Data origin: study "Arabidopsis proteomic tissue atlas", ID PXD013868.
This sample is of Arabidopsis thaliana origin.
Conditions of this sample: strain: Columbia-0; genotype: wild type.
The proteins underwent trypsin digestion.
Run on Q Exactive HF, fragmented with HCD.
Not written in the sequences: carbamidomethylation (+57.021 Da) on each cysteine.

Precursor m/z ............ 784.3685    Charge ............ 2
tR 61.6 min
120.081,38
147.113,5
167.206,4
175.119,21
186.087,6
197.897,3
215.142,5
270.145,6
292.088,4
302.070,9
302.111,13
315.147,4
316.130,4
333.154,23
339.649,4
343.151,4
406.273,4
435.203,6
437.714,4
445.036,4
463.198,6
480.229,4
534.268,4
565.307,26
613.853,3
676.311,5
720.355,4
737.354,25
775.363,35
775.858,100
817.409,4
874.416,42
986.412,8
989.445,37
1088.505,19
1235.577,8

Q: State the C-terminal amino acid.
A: R, that is, arginine.

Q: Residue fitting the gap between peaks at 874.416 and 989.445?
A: Subtraction gives 115.029, which matches the residue mass of aspartate (D) (115.027).

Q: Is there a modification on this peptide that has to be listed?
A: Nope.

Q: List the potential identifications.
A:
1. QGFFVDHGDQYVR | 99%

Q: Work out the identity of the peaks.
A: Imm-F = 120.081; y1 = 175.119; b2 = 186.087; b3-18 = 315.147; b3-17 = 316.130; b3 = 333.154; y7^2 = 437.714; b4-17 = 463.198; b4 = 480.229; y4 = 565.307; b6-18 = 676.311; y6 = 737.354; precursor-18^2 = 775.363; precursor-17^2 = 775.858; y7 = 874.416; b9-17 = 986.412; y8 = 989.445; y9 = 1088.505; y10 = 1235.577